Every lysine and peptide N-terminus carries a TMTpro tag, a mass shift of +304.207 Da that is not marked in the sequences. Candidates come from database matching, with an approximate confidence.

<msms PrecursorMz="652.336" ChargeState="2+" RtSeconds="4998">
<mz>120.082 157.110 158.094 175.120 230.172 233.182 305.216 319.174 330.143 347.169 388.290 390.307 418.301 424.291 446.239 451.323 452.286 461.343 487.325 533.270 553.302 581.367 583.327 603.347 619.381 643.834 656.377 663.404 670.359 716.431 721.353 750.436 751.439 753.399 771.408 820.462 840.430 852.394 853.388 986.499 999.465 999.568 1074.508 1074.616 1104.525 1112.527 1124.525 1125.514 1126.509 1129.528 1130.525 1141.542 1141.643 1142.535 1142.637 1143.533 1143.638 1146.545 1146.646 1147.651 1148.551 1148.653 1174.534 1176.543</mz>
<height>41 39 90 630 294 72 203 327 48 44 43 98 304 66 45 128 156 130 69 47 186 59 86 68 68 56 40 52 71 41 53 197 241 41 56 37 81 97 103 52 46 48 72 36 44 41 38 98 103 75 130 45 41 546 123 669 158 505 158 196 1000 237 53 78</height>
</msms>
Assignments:
mz,ion
120.08,immonium F
157.11,y1-H2O
158.09,y1-NH3
175.12,y1
305.22,cleaved tag
330.14,y3-NH3
347.17,y3
424.29,a1
446.24,y4
452.29,b1
533.27,y5
583.33,b2
670.36,b3
721.35,y7
753.40,b4-H2O
771.41,b4
840.43,b5-H2O
852.39,y8
Best hit: FMSTSVGDR
Reliability: fairly confident
PTMs: only the fixed ones
Molecular formula: C49[13C]7H91N13[15N]2O18S
Theoretical neutral mass: 1302.6563 Da
Cleavages seen: 7 of 8
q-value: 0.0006
Neutral mass: 1302.657 Da

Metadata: Sample origin: Mus musculus. Conditions of this sample: run type: fraction series; material: hippocampus; fraction: 1. Digestion of the proteins employed trypsin. Run on Orbitrap Exploris 480, fragmented with HCD.